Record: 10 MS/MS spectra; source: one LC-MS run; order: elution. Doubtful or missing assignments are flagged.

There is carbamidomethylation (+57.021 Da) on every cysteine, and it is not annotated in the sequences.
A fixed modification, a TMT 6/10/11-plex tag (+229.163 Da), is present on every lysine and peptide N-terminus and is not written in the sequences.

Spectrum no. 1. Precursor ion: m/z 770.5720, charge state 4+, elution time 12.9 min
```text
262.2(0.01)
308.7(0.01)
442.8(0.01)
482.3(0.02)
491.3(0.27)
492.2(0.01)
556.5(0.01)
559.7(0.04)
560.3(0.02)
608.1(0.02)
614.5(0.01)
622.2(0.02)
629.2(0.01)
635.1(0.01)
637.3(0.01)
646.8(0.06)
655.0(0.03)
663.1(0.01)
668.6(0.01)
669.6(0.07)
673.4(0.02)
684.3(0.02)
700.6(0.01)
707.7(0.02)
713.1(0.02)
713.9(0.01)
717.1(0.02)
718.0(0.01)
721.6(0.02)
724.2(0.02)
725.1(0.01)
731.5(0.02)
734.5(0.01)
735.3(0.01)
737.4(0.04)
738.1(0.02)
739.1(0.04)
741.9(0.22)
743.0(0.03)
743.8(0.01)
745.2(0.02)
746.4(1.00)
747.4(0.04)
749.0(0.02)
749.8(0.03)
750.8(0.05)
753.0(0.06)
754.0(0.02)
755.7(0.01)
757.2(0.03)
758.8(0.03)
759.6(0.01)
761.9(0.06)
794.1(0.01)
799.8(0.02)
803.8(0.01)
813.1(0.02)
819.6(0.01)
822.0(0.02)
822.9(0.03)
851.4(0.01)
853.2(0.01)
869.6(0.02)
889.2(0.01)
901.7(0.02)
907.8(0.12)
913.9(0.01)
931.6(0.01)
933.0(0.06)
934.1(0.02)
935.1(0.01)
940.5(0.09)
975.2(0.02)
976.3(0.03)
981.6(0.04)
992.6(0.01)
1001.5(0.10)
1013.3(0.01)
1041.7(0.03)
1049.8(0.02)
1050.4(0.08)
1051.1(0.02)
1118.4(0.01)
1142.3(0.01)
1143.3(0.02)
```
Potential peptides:
1. DRDYSDHPSGGSYRDSYES[Phospho]YGNSR (prob. 35%)
2. DRDYSDHPSGGSYRDS[Phospho]YESYGNSR (prob. 15%)
3. DRDYSDHPSGGSYRDSYESYGNS[Phospho]R (prob. 15%)
4. DRDYSDHPSGGSYRDSYESY[Phospho]GNSR (prob. 10%)
These differ only in where the modification sits.
Precursor neutral mass: 3078.259 Da
Assigned peaks for the leading candidate: b6++ at 491.3, prec-H3PO4++++ at 746.4, b22-H3PO4+++ at 907.8, b22+++ at 940.5

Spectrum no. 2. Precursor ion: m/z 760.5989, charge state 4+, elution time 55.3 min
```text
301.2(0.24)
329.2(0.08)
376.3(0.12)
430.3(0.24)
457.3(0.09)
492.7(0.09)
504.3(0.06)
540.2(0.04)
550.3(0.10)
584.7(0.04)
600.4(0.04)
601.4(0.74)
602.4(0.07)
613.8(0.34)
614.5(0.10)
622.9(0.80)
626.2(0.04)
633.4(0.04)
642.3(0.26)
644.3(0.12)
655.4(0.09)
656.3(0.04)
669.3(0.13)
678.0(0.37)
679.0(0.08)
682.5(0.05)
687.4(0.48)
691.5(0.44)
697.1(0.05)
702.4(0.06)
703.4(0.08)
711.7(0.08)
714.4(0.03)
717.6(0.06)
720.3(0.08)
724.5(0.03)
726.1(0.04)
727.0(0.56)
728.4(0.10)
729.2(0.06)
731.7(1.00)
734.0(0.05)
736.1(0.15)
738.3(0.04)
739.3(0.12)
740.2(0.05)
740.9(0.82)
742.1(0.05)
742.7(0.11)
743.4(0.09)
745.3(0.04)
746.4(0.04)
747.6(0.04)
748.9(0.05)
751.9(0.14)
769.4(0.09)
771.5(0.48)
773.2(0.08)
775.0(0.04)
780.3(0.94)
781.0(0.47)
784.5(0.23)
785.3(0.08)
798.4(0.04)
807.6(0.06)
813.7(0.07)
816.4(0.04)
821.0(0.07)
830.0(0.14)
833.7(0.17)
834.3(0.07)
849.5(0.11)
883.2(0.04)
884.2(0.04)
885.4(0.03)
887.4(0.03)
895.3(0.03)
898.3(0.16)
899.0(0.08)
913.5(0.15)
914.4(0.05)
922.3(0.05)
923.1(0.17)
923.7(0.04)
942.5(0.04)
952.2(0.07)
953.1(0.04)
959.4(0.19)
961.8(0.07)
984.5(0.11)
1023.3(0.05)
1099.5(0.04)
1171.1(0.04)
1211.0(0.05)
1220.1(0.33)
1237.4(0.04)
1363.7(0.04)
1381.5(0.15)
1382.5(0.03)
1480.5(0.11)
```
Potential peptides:
1. VTPQEEADS[Phospho]DVGEEPDSENTPQK (prob. 98%)
Formula: C117[13C]8H198N29[15N]2O54P; Mass error: +0.6 ppm; Matched intensity: 61%; Precursor neutral mass: 3038.366 Da; Order not fixed by the main ion series: P3-Q4, P15-E18
Assigned peaks: y3++ or a1 at 301.2, b1 at 329.2, y1 at 376.3, b2 at 430.3, b6++ at 457.3, b7++ at 492.7, y2 at 504.3, b8++ at 550.3, y3 at 601.4, y3 iso1 at 602.4, y9++ at 622.9, b4 at 655.4, b4 iso1 at 656.3, y10++ at 687.4, y4 at 702.4, b12-H3PO4++ at 720.3, b11-H2O++ at 731.7, prec-H3PO4++++ at 736.1, b11++ at 740.9, y11++ at 751.9, b12++ at 769.4, y12-H2O++ at 771.5, y12++ at 780.3, b5 at 784.5, b5 iso1 at 785.3, y5-H2O at 798.4, y5 at 816.4, y13++ at 830.0, b13++ at 833.7, b14-H3PO4++ at 849.5, y14++ at 887.4, b14++ at 898.3, b6 at 913.5, b6 iso1 at 914.4, b7 at 984.5, b8 at 1099.5, b20-H3PO4++ at 1171.1, b20-H2O++ at 1211.0, b20++ at 1220.1, b10 at 1381.5, b10 iso1 at 1382.5, b11 at 1480.5

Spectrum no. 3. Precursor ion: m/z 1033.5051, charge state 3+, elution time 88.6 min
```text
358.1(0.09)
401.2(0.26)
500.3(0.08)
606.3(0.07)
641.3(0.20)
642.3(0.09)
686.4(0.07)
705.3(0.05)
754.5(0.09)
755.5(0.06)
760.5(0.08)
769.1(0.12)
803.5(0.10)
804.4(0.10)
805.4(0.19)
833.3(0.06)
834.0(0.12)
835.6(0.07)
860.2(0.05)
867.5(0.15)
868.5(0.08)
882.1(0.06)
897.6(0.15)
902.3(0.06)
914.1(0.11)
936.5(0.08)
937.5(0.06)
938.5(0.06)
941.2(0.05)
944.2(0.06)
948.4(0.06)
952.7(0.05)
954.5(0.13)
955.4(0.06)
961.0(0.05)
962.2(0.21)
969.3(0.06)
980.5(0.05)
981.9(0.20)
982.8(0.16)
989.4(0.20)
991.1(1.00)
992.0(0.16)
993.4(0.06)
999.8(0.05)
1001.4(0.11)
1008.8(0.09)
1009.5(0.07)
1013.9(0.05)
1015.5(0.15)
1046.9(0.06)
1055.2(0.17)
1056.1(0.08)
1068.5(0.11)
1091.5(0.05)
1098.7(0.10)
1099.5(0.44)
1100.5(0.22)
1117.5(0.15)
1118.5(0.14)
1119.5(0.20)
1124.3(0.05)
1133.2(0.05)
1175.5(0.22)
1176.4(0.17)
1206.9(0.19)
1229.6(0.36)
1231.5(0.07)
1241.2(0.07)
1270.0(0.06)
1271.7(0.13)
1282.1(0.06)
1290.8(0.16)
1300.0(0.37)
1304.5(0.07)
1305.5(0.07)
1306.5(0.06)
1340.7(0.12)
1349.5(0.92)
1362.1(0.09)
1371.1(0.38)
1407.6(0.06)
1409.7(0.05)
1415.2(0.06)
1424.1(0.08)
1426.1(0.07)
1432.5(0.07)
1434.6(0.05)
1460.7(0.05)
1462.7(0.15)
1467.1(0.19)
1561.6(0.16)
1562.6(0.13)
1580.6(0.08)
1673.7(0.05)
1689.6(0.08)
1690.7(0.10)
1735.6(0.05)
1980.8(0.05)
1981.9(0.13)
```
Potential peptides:
1. QPADLLSYPGHQEQEGESSESVVPER selected as M+1 (prob. 95%)
Formula: C129[13C]4H206N35[15N]O49; Matched intensity: 63%; Precursor neutral mass: 3097.493 Da (M+1 peak); Order not fixed by the main ion series: P2-D4, P9-G10, S19-E20, S21-V22, P24-E25
Assigned peaks: b1 at 358.1, y3 at 401.2, y4 at 500.3, b4 at 641.3, b4 iso1 at 642.3, y6 at 686.4, b5 at 754.5, b12++ at 769.1, b13++ at 833.3, b6 at 867.5, b6 iso1 at 868.5, b14++ at 897.6, y8 at 902.3, y16++ at 914.1, b7-H2O at 936.5, b7 at 954.5, b7 iso1 at 955.4, b15++ at 962.2, y9 at 989.4, y18++ at 991.1, b17++ at 1055.2, b18++ at 1098.7, b8-H2O at 1099.5, b8 at 1117.5, y10 at 1118.5, b19-H2O++ at 1133.2, y11 at 1175.5, y11 iso1 at 1176.4, b20++ at 1206.9, y22++ at 1229.6, b10 at 1271.7, b22-H2O++ at 1290.8, b22++ at 1300.0, y12 at 1304.5, b23++ at 1349.5, y25-NH3++ or y25-H2O++ at 1362.1, y25++ at 1371.1, y13 at 1432.5, b25++ at 1462.7, y14 at 1561.6, y14 iso1 at 1562.6, y15 at 1689.6, y15 iso1 at 1690.7, y18 at 1980.8

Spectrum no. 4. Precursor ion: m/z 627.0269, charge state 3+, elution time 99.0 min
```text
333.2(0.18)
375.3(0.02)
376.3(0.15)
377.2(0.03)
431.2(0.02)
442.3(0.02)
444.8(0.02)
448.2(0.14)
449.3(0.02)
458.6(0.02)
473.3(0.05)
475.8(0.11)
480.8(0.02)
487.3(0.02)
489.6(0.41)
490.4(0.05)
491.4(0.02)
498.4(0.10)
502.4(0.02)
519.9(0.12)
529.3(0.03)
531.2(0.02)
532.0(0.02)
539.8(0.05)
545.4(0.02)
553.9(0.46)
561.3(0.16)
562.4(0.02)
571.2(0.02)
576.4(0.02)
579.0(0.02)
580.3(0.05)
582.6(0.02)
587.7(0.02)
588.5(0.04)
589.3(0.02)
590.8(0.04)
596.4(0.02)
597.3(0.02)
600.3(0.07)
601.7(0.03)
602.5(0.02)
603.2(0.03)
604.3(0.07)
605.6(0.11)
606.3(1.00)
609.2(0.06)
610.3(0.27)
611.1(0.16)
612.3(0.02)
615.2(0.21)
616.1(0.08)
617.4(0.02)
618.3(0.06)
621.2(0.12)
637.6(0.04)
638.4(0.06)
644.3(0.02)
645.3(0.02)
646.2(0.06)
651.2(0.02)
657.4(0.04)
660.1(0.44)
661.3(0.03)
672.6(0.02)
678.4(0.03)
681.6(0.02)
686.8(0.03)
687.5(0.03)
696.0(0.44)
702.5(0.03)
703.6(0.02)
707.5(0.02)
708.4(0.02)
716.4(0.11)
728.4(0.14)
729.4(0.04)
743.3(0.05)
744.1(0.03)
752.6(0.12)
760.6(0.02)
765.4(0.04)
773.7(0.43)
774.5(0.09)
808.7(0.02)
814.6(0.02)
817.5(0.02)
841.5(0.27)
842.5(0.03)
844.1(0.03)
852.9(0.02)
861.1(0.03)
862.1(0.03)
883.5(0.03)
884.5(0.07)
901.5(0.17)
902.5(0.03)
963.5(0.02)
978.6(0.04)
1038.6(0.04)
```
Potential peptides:
1. ELGAQLHQLVLN[Deamidated]SAR (prob. 98%)
Formula: C79[13C]4H140N23[15N]O25; Mass error: +3.3 ppm; Matched intensity: 46%; Precursor neutral mass: 1878.059 Da; Order not fixed by the main ion series: E1-G3, A14-R15
Assigned peaks: y3 at 333.2, y4 at 448.2, y4 iso1 at 449.3, b7++ at 489.6, y9++ at 519.9, b3 at 529.3, b8++ at 553.9, y5 at 561.3, y5 iso1 at 562.4, y10++ at 576.4, b4 at 600.3, b9++ at 610.3, prec-H2O+++ at 621.2, b10++ at 660.1, b11++ at 716.4, b5 at 728.4, b5 iso1 at 729.4, b12++ at 773.7, b13++ at 817.5, b6 at 841.5, b6 iso1 at 842.5, y8 at 901.5, y8 iso1 at 902.5, b7 at 978.6, y9 at 1038.6

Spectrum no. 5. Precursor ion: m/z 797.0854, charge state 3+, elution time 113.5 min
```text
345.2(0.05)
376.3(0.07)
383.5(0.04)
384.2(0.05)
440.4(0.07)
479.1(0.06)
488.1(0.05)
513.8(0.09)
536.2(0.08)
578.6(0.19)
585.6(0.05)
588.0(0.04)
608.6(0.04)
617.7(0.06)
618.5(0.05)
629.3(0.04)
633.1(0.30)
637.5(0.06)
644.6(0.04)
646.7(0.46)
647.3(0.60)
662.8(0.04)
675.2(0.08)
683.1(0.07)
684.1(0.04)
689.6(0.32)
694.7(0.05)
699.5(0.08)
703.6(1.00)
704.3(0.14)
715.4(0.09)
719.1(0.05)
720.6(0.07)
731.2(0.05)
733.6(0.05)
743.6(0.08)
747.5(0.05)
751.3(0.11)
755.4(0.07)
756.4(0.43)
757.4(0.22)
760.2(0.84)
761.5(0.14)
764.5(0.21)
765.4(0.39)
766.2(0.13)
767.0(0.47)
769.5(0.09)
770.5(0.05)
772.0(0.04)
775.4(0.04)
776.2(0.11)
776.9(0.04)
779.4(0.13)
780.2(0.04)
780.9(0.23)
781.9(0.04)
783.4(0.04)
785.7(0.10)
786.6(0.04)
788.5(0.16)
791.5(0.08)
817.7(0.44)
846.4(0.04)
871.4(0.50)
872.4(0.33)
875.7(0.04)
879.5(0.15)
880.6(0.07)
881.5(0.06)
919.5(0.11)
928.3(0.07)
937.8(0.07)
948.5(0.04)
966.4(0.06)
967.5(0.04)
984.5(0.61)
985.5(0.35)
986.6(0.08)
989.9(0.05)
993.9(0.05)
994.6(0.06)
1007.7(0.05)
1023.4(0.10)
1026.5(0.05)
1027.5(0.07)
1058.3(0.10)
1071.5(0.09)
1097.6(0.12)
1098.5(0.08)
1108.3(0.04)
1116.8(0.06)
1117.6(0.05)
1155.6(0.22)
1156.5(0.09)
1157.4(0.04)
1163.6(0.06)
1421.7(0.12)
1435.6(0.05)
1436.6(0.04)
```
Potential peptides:
1. DGQVHLFEHILN[Deamidated]GYCK (prob. 98%)
Formula: C102[13C]8H167N25[15N]2O30S; Mass error: +1.7 ppm; Matched intensity: 50%; Precursor neutral mass: 2388.234 Da; Order not fixed by the main ion series: Q3-V4, H5-L6, G13-Y14
Assigned peaks: b1 at 345.2, y1 at 376.3, b7++ at 513.8, y2 at 536.2, b8++ at 578.6, b4 at 629.3, b9++ at 646.7, b10++ at 703.6, b11-NH3++ or b11-H2O++ at 751.3, y4 at 756.4, y4 iso1 at 757.4, b11++ at 760.2, b12++ at 817.7, y5 at 871.4, y5 iso1 at 872.4, b6 at 879.5, b6 iso1 at 880.6, y6 at 984.5, y6 iso1 at 985.5, y14++ at 994.6, y15++ at 1023.4, b7 at 1026.5, y7 at 1097.6, y7 iso1 at 1098.5, b8 at 1155.6, b8 iso1 at 1156.5

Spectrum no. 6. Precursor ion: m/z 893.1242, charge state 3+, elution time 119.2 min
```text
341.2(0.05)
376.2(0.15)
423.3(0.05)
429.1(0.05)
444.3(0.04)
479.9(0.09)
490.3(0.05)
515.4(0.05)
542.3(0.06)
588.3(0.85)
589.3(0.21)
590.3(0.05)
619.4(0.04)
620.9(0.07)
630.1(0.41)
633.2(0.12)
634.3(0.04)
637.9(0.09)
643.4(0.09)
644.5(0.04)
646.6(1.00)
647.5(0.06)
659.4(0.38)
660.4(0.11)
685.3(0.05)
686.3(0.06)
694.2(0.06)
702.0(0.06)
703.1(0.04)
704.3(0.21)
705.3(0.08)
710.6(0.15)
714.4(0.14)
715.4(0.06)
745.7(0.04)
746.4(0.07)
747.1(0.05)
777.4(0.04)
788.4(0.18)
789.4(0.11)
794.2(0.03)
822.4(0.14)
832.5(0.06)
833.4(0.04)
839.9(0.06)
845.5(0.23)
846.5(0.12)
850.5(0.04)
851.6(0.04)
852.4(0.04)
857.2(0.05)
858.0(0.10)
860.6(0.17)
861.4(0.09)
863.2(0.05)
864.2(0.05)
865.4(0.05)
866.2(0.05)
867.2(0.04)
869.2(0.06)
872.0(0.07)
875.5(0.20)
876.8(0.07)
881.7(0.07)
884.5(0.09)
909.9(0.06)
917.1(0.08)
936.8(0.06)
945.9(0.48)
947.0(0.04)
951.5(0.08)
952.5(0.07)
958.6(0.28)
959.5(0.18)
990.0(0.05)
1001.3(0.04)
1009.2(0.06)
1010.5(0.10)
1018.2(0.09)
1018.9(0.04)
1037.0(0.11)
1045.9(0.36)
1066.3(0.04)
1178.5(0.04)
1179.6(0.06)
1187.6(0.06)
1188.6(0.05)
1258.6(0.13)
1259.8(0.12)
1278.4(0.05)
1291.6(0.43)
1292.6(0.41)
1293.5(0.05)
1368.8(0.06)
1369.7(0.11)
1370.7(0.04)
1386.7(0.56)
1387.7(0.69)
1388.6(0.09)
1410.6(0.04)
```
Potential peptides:
1. TLAQAMLNN[Deamidated]AQPDQYEAPDK (prob. 50%)
2. TLAQAMLN[Deamidated]NAQPDQYEAPDK (prob. 45%)
These differ only in where the modification sits.
Precursor neutral mass: 2676.351 Da
Assigned peaks for the leading candidate: y1 at 376.2, b2 at 444.3, b7++ at 479.9, b3 at 515.4, y3 at 588.3, y3 iso1 at 589.3, b10++ at 630.1, b4 at 643.4, b4 iso1 at 644.5, y9++ at 646.6, y4 at 659.4, y4 iso1 at 660.4, y10++ at 710.6, b5 at 714.4, b5 iso1 at 715.4, y5 at 788.4, y5 iso1 at 789.4, b6 at 845.5, b6 iso1 at 846.5, y13++ at 860.6, b15++ at 945.9, y6 at 951.5, b7 at 958.6, b7 iso1 at 959.5, y16++ at 1018.2, b17-H2O++ or b17-NH3++ at 1037.0, b17++ at 1045.9, b9 at 1187.6, b9 iso1 at 1188.6, b10 at 1258.6, b10 iso1 at 1259.8, y9 at 1291.6, y9 iso1 at 1292.6, b11-NH3 at 1369.7, b11-NH3 iso1 at 1370.7, b11 at 1386.7

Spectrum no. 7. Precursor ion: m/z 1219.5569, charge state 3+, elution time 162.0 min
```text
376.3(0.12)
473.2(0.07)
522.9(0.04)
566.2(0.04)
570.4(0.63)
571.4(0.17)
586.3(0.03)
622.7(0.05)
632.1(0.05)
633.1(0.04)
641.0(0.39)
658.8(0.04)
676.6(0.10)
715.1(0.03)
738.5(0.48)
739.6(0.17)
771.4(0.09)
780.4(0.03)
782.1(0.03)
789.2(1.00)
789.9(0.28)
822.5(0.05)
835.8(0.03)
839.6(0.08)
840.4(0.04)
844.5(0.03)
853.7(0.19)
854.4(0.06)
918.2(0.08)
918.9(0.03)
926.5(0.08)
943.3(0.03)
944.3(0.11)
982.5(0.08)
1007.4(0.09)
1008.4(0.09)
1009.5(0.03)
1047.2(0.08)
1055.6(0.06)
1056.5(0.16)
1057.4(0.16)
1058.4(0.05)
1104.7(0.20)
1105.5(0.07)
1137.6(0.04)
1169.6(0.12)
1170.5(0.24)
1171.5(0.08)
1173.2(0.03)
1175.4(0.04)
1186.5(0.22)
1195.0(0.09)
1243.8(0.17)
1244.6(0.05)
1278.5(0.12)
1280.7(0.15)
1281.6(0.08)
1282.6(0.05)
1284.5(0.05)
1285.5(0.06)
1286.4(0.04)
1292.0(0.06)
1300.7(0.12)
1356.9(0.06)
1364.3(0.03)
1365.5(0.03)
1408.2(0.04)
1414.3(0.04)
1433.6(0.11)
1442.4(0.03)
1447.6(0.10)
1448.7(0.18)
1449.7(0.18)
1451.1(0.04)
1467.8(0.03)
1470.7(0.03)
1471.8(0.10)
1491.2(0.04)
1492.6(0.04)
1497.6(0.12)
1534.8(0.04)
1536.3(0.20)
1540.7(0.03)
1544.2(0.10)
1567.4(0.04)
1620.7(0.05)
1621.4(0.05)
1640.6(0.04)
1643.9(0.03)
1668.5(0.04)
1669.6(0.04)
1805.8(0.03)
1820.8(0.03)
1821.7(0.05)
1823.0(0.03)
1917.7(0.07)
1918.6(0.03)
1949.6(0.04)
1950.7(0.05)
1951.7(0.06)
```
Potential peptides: unassigned
Precursor neutral mass: 3655.649 Da

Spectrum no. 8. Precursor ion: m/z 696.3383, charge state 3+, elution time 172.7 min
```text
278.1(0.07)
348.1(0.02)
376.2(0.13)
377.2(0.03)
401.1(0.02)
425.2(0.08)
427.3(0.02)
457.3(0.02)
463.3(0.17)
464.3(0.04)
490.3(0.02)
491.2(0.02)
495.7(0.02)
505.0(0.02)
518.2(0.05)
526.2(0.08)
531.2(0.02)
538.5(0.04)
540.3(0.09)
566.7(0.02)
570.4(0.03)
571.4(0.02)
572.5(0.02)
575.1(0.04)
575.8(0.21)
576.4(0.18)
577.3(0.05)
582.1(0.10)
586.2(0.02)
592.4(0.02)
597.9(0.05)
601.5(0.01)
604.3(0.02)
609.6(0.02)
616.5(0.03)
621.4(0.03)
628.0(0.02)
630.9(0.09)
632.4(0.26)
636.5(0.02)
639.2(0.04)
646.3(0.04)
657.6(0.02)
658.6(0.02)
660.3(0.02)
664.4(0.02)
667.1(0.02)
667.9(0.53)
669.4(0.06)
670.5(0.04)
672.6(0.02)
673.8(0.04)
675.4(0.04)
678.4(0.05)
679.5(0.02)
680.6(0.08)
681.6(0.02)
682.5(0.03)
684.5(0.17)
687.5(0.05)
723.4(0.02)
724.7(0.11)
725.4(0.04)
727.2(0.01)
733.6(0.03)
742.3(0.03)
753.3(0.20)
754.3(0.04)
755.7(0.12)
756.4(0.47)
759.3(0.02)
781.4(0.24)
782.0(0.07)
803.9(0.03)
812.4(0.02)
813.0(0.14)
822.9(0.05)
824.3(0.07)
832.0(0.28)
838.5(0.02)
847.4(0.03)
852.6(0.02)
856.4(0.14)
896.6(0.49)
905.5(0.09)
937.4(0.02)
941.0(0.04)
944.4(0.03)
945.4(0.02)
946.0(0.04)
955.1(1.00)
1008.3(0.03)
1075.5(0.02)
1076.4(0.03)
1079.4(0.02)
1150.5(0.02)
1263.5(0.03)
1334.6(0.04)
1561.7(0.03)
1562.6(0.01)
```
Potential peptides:
1. EDFASGTAAALAGGITM[Oxidation]VC (prob. 90%)
Formula: C85[13C]4H144N21[15N]O31S2; Mass error: +0.8 ppm; Matched intensity: 54%; Precursor neutral mass: 2085.993 Da; Order not fixed by the main ion series: E1-A9
Assigned peaks: y2 at 278.1, y3 at 425.2, y4 at 526.2, b9++ at 540.3, b10++ at 575.8, b11++ at 632.4, y5 at 639.2, b12++ at 667.9, y6-H2O at 678.4, y6-H2O iso1 at 679.5, b14++ at 724.7, y7 at 753.3, y7 iso1 at 754.3, b15++ at 781.4, y8 at 824.3, b16++ at 832.0, b17-H2O++ at 896.6, b17++ at 905.5, b18-H2O++ at 946.0, b18++ at 955.1, b11 at 1263.5, b12 at 1334.6, b15 at 1561.7, b15 iso1 at 1562.6

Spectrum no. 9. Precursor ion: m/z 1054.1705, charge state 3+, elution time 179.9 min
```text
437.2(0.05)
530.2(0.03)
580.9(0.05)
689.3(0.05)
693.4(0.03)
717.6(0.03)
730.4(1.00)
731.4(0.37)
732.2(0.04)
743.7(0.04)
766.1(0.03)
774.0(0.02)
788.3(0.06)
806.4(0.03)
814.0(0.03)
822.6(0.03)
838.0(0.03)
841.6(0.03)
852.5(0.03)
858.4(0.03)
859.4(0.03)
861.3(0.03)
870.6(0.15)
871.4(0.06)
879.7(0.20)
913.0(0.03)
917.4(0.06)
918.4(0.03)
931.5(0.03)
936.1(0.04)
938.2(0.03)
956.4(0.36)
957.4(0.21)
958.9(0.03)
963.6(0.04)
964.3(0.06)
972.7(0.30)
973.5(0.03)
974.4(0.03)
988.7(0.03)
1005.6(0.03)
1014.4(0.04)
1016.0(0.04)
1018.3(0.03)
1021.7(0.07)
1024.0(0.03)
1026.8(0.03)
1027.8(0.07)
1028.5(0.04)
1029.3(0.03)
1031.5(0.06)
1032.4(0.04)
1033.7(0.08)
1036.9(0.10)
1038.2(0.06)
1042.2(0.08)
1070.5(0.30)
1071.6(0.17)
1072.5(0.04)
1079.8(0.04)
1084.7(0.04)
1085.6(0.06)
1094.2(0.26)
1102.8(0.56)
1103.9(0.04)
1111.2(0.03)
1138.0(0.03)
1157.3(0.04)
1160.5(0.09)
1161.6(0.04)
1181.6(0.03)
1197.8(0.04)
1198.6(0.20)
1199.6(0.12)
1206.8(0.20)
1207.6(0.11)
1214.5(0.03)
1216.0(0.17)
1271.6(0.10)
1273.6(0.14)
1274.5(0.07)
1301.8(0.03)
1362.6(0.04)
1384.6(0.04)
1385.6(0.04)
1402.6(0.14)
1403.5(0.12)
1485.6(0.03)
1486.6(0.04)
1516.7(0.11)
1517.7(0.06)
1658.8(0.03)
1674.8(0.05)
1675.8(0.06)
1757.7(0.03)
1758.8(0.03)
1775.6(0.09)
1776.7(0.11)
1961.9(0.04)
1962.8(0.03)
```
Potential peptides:
1. MLDQAENELENGTTWQNPEPPVDFR selected as M+1 (prob. 65%)
2. MLDQAENELENGTTWQN[Deamidated]PEPPVDFR (prob. 25%)
3. MLDQAENELEN[Deamidated]GTTWQNPEPPVDFR (prob. 5%)
The 1 Da shift has two readings: isotope or deamidation.
Precursor neutral mass: 3159.490 Da (M+1 peak)
Assigned peaks for the leading candidate: y3 at 437.2, a4 at 689.3, y6 at 730.4, y6 iso1 at 731.4, b5 at 788.3, b13++ at 838.0, y7 at 859.4, y15-H2O++ at 870.6, y15++ or b14-H2O++ at 879.7, b6 at 917.4, b6 iso1 at 918.4, y8 at 956.4, y8 iso1 at 957.4, b15-H2O++ at 972.7, b7-NH3 at 1014.4, b7 at 1031.5, b7 iso1 at 1032.4, b16-H2O++ or b16-NH3++ at 1036.9, y9 at 1070.5, y9 iso1 at 1071.6, b17++ at 1102.8, b8 at 1160.5, b8 iso1 at 1161.6, y10 at 1198.6, y10 iso1 at 1199.6, b19-H2O++ at 1206.8, b19++ at 1216.0, b9 at 1273.6, b9 iso1 at 1274.5, b10-NH3 at 1385.6, b10 at 1402.6, b10 iso1 at 1403.5, y12 at 1485.6, b11 at 1516.7, b11 iso1 at 1517.7, b13 at 1674.8, b15 at 1961.9, b15 iso1 at 1962.8

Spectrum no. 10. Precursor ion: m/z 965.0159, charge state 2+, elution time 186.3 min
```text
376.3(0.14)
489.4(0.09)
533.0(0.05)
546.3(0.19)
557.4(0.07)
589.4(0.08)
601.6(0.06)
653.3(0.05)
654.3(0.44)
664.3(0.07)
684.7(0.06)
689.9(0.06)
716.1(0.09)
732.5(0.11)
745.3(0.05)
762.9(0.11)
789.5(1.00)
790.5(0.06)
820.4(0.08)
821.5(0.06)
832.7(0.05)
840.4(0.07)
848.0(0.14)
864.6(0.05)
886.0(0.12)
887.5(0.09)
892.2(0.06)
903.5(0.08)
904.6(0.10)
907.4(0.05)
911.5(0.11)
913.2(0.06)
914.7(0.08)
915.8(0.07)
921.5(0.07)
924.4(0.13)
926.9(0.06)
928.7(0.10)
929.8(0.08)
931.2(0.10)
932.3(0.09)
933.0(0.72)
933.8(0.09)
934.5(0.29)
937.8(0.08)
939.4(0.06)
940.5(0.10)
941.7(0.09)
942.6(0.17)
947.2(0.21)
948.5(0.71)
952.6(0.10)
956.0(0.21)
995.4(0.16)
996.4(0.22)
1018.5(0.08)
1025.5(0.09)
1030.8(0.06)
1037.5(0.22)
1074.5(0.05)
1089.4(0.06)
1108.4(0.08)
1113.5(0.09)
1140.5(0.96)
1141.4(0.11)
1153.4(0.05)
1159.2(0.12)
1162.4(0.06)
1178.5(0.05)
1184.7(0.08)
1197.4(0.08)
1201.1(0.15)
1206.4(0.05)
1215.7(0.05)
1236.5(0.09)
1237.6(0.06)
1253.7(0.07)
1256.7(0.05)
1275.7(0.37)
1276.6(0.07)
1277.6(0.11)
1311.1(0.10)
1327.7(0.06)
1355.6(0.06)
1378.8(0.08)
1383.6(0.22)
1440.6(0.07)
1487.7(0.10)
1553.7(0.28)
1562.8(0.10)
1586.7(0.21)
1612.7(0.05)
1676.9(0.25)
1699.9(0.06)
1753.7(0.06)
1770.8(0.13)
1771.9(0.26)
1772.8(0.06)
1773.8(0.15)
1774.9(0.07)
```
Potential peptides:
1. IVDD[Dehydrated]WANDGWGLK (prob. 80%)
2. IVD[Dehydrated]DWANDGWGLK (prob. 10%)
These differ only in where the modification sits.
Precursor neutral mass: 1928.017 Da
Assigned peaks for the leading candidate: y1 at 376.3, y2 at 489.4, y3 at 546.3, b3 at 557.4, b4 at 654.3, y4 at 732.5, y5 at 789.5, y5 iso1 at 790.5, b5 at 840.4, y6-NH3 at 887.5, y6 at 904.6, b6 at 911.5, prec-H2O++ at 956.0, y7 at 1018.5, b7 at 1025.5, b8 at 1140.5, b8 iso1 at 1141.4, b9 at 1197.4, y9 at 1275.7, y9 iso1 at 1276.6, b10 at 1383.6, b11 at 1440.6, y11 at 1487.7, b12 at 1553.7, y12 at 1586.7

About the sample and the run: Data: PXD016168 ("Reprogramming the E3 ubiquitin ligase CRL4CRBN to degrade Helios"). Sample species: Homo sapiens. Experimental condition: run type: fraction series; strain: Jurkat; material: cells; health: T-cell acute lymphoblastic leukemia cell line; time: 4 hours; tmt channels: vehicle (DMSO) x3, ALV1 1 µM, ALV2 1 µM; fraction: 1. Proteins were cut into peptides with trypsin. Spectra from Orbitrap Fusion Lumos, fragmentation method CID. Fragment masses are of low resolution, good to about 0.5 m/z.